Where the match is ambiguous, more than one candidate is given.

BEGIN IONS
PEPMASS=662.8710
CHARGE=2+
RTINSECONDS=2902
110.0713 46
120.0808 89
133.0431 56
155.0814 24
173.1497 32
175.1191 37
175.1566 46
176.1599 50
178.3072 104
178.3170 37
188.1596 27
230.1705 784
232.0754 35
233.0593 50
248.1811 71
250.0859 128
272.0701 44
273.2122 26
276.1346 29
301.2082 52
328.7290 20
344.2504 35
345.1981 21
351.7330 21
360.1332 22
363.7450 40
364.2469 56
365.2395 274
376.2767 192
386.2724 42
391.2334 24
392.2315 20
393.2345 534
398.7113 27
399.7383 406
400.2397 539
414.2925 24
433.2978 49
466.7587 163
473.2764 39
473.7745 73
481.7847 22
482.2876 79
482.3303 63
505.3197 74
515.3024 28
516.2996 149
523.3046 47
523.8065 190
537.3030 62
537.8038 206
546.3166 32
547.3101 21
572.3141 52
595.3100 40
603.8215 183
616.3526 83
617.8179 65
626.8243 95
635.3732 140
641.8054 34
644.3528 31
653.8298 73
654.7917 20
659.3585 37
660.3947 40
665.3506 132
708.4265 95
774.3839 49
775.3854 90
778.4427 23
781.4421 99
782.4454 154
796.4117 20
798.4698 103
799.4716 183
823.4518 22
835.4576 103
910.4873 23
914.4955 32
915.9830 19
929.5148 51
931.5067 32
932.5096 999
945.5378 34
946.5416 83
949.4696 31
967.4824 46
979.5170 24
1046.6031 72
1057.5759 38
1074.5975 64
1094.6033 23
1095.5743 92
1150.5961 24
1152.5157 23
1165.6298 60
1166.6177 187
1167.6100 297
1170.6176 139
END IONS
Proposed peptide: (+229.16)-YPGLC(+57.02)EK(+229.16), 99%
Modifications: a TMT 6/10/11-plex tag on the N-terminus, carbamidomethylation on C5 and a TMT 6/10/11-plex tag on K7
Calculated mass: 1323.7263 Da
Intensity explained: 36%
Bonds covered: 6 of 6
Measured neutral mass: 1323.727 Da
Peak assignments: {"imm C(cam)": 133.0431, "cleaved tag": 230.1705, "a1": 365.2395, "y1": 376.2767, "b1": 393.2345, "y6++": 466.7587, "y2": 505.3197, "b3": 547.3101, "b4": 660.3947, "y3": 665.3506, "y4": 778.4427, "y5": 835.4576, "y6-H2O": 914.4955, "y6": 932.5096, "b6": 949.4696}

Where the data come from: Sample: Arabidopsis thaliana. Sample details: strain: Col-4; material: seedlings; genotype: wild type; medium: half-strength Murashige and Skoog, 1% sucrose, agar; fraction: 5. The digesting enzyme was trypsin. The peptide ions were fragmented by HCD; the mass spectrometer was Orbitrap Fusion Lumos.